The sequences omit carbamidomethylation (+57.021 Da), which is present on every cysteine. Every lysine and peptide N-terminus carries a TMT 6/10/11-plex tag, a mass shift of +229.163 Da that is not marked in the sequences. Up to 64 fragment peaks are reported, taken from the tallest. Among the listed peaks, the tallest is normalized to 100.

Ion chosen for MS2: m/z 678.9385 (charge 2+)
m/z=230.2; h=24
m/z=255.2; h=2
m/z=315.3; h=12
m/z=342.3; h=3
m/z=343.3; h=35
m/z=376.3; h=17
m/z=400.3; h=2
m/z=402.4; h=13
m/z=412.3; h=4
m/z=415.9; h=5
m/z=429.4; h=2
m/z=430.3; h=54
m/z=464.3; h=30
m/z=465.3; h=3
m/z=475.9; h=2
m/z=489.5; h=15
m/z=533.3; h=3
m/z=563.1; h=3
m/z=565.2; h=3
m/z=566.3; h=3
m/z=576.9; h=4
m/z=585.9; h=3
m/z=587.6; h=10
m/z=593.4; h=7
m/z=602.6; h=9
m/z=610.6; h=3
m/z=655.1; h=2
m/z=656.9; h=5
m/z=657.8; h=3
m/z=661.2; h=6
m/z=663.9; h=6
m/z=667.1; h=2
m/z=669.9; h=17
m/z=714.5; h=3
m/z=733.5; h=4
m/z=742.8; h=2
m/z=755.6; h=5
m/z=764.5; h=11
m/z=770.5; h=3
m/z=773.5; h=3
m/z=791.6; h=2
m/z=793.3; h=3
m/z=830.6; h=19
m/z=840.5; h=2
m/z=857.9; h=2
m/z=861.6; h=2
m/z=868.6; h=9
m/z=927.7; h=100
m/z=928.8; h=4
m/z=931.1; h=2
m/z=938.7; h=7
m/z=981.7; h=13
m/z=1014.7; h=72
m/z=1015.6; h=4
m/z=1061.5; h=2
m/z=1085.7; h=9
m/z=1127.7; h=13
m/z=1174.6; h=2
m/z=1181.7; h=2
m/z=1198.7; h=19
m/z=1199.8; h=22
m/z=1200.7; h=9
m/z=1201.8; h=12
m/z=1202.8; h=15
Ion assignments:
y1 +K: 376.3
y2 +L: 489.5
y3 +L: 602.6
y4 +M: 733.5
y5 +P: 830.6
y5++: 415.9
y6 +P: 927.7
y6++: 464.3
y7 +S: 1014.7
b1 +L: 343.3
b2 +S: 430.3
b5 +PPM: 755.6
b6 +L: 868.6
b7 +L: 981.7
b2-H2O: 412.3
a1: 315.3
a2: 402.4
precursor-H2O++: 669.9
y6 M+1: 928.8
y7 M+1: 1015.6
Match: LSPPMLLK [99%]
PTMs: only the fixed ones
Elemental formula: C58[13C]8H115N11[15N]2O14S
Mass error: +0.6 ppm
Matched intensity: 64%
Backbone bonds with an ion: 7 of 7
Precursor neutral mass: 1355.862 Da
Order not fixed by the main ion series: none

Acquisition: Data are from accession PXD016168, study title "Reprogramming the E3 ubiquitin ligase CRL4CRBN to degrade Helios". Sample source (organism): Homo sapiens. Recorded for this sample: run type: fraction series; strain: Jurkat; material: cells; health: T-cell acute lymphoblastic leukemia cell line; time: 4 hours; tmt channels: vehicle (DMSO) x3, ALV1 1 µM, ALV2 1 µM; fraction: 16. Digestion enzyme: trypsin. Instrument: Orbitrap Fusion Lumos (fragmentation by CID). Fragments were measured at unit resolution, so match them within 0.5 m/z.